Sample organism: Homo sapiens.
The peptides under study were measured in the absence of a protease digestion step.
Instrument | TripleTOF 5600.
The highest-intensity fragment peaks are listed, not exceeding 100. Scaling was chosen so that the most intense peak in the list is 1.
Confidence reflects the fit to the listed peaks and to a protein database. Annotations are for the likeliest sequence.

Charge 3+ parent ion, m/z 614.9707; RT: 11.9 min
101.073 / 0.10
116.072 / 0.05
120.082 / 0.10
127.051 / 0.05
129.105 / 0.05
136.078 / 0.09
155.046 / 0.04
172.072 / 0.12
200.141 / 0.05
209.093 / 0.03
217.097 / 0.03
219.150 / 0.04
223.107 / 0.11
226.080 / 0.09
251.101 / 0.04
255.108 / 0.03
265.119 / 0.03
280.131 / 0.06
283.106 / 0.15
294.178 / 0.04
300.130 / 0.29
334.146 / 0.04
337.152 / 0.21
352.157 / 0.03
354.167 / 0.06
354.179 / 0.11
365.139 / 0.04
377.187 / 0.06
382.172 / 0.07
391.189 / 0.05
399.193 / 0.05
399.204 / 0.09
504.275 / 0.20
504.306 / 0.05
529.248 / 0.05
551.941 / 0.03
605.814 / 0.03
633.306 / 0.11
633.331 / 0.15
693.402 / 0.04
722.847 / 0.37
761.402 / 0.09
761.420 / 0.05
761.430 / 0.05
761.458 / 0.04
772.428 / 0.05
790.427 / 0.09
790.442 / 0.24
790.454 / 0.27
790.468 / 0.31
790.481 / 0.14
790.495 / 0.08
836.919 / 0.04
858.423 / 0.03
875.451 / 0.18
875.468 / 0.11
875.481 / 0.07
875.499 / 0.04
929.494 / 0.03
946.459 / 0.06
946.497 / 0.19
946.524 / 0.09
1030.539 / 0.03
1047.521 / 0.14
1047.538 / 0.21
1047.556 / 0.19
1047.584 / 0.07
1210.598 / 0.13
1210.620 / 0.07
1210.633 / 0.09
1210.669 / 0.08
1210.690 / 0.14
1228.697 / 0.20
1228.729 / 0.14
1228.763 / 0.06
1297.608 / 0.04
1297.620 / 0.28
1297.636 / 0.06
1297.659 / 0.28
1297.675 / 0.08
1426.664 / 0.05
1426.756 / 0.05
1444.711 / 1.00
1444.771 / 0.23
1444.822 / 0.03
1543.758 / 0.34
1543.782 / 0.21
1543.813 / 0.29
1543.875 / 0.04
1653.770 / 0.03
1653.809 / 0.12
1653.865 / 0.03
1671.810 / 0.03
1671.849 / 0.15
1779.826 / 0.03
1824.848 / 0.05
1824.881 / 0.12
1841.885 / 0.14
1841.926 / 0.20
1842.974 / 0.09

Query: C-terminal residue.
D, aspartate.

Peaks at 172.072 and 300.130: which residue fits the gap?
The distance between the peaks is 128.058, which fits the residue mass of glutamine (Q), 128.059.

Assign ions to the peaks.
391.189: y3, 504.275: y4, 633.331: y5, 761.420: y6, 875.451: y7, 946.497: y8, 1047.538: y9, 1297.636: y11, 1444.711: y12, 722.847: y12++, 1543.782: y13, 1671.849: y14, 172.072: b2, 300.130: b3, 399.204: b4, 633.306: b6, 1210.598: b11, 605.814: b11++, 858.423: y7-NH3, 929.494: y8-NH3, 1030.539: y9-NH3, 1426.664: y12-H2O, 1653.809: y14-H2O, 155.046: b2-NH3, 283.106: b3-NH3, 382.172: b4-NH3, 529.248: b5-NH3, 334.146: internal SYT-H2O, 352.157: internal SYT, 101.073: Q immonium, 120.082: F immonium, 136.078: Y immonium

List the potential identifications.
GNQVFSYTANKEIRTD
Probability correct: 99%

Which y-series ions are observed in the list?
y3, y4, y5, y6, y7, y8, y9, y11, y12, y13 and y14.

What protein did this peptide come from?
Polypeptide N-acetylgalactosaminyltransferase 1 (GALNT1, Q10472), residues 464 to 479.